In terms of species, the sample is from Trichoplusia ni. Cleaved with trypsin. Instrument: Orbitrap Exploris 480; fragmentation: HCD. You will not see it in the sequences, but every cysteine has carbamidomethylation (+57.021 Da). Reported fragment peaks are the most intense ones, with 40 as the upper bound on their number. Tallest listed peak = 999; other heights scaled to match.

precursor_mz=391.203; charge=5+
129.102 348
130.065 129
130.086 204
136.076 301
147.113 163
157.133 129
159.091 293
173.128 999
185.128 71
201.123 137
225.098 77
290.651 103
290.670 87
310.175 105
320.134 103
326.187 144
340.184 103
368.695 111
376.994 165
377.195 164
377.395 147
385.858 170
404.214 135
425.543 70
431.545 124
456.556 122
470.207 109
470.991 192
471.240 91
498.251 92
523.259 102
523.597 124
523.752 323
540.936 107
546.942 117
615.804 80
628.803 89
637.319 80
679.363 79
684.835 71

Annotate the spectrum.
- y1 +K, 147.113
- y2 +Y, 310.175
- y3 +C, 470.207
- y7++, 523.752
- y9++ +QV, 637.319
- y14^5, 376.994
- b5++, 290.651
- b6 +V, 679.363
- b6++, 340.184
- b7++ +Q, 404.214
- y1-H2O, 129.102
- y1-NH3, 130.086
- y4-NH3++, 320.134
- y9-NH3++, 628.803
- immonium Y, 136.076
- immonium W, 159.091
- y14^5 13C, 377.195
- y14^5 13C2, 377.395

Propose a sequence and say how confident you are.
AHRNTVQVPRHWCYK
How sure: 99%